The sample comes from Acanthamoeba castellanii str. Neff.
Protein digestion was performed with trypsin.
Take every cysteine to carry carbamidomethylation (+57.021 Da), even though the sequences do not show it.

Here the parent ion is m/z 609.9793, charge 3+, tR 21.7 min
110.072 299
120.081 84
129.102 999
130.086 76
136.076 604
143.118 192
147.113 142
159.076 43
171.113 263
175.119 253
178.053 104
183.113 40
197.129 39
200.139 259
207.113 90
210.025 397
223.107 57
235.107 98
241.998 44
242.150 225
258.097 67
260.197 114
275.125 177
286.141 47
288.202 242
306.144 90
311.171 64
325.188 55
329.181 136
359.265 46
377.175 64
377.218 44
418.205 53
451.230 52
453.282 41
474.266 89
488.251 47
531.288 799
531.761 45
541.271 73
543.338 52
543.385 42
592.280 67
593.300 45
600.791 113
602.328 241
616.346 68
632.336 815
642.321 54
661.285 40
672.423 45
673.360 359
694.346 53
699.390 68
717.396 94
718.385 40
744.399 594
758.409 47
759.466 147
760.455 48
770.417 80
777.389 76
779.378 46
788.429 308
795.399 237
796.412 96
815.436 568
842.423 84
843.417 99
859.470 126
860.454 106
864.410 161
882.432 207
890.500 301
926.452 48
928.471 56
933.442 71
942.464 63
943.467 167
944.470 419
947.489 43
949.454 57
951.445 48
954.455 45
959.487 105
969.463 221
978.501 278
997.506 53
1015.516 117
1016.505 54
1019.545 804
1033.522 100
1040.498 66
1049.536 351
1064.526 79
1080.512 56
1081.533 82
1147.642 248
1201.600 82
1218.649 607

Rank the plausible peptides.
KPGAVYTAASSYTGGELR - very strong

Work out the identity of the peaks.
ion	m/z
y1	175.119
y2	288.202
y4	474.266
y5	531.288
y6	632.336
y7	795.399
y8	882.432
y9	969.463
y10	1040.498
b5	453.282
b6	616.346
b7	717.396
b8	788.429
b9	859.470
b11	1033.522
y7-H2O	777.389
y9-H2O	951.445
b7-H2O	699.390
b8-H2O	770.417
b11-H2O	1015.516
b11-NH3	1016.505
internal PGAV	325.188
internal PGAVY	488.251
immonium Y	136.076

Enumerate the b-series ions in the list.
b5, b6, b7, b8, b9 and b11.

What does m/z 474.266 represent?
The annotation at m/z 474.266 is y4, which stands for the last 4 residues (GELR), charge 1+.

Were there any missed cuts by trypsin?
Count: 0.

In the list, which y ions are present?
y1, y2, y4, y5, y6, y7, y8, y9 and y10.